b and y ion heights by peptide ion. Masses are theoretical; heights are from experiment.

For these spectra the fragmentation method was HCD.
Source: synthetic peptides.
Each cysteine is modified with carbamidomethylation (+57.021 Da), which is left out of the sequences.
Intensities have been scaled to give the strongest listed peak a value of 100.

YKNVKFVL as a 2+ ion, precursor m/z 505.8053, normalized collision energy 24
132.102 21 y1+
231.170 19 y2+
292.166 45 b2+
378.239 5 y3+
390.724 4 b6++
406.208 10 b3+
424.274 32 y7++
440.258 73 b7++
605.402 12 y5+
633.372 11 b5+
719.445 100 y6+
780.440 23 b6+
847.540 8 y7+
879.509 22 b7+

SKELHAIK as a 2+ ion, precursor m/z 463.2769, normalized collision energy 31
147.113 97 y1+
216.134 27 b2+
260.197 15 y2+
298.164 10 b5++
331.234 18 y3+
333.682 20 b6++
345.177 14 b3+
390.224 2 b7++
419.761 17 y7++
458.261 2 b4+
468.293 25 y4+
581.377 34 y5+
595.320 14 b5+
666.357 25 b6+
710.420 100 y6+
779.441 25 b7+

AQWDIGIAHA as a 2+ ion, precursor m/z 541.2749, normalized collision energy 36
200.103 74 b2+
227.114 100 y2+
298.151 57 y3+
386.182 3 b3+
411.235 8 y4+
468.257 42 y5+
496.751 5 b9++
501.209 3 b4+
581.341 33 y6+
696.367 28 y7+
882.447 31 y8+

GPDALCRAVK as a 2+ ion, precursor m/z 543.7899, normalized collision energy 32
147.113 85 y1+
155.081 44 b2+
246.181 20 y2+
270.108 96 b3+
317.218 7 y3+
341.146 45 b4+
373.721 8 y6++
385.684 8 b7++
409.239 49 y7++
421.203 35 b8++
454.230 13 b5+
466.753 11 y8++
470.737 9 b9++
473.319 14 y4+
515.279 60 y9++
633.350 100 y5+
746.434 93 y6+
770.361 12 b7+
817.471 80 y7+
841.398 40 b8+
932.498 93 y8+
940.467 99 b9+

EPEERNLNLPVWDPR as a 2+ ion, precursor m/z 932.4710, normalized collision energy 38
175.119 17 y1+
272.172 100 y2+
769.399 1 y6+
1592.770 9 b13+

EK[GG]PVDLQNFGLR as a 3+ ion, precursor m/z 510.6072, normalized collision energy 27
175.119 8 y1+
246.650 3 y4++
288.203 4 y2+
303.672 2 y5++
342.172 3 b5++
345.224 39 y3+
367.701 4 y6++
372.188 18 b2+
398.714 7 b6++
424.243 4 y7++
462.743 2 b7++
492.293 38 y4+
519.764 2 b8++
568.309 4 b4+
579.817 9 y10++
606.336 100 y5+
683.336 39 b5+
734.394 28 y6+
796.420 17 b6+
847.478 2 y7+
924.479 5 b7+
962.505 4 y8+
1038.521 2 b8+

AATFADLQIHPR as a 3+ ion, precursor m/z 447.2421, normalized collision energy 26
143.081 44 b2+
175.119 6 y1+
205.119 5 y3++
244.129 19 b3+
261.661 3 y4++
272.172 71 y2+
325.690 4 y5++
382.232 27 y6++
391.198 1 b4+
409.231 47 y3+
439.746 28 y7++
475.264 100 y8++
522.315 27 y4+
548.799 47 y9++
599.322 26 y10++
634.841 4 y11++
650.373 16 y5+
763.457 7 y6+
878.484 10 y7+
949.521 14 y8+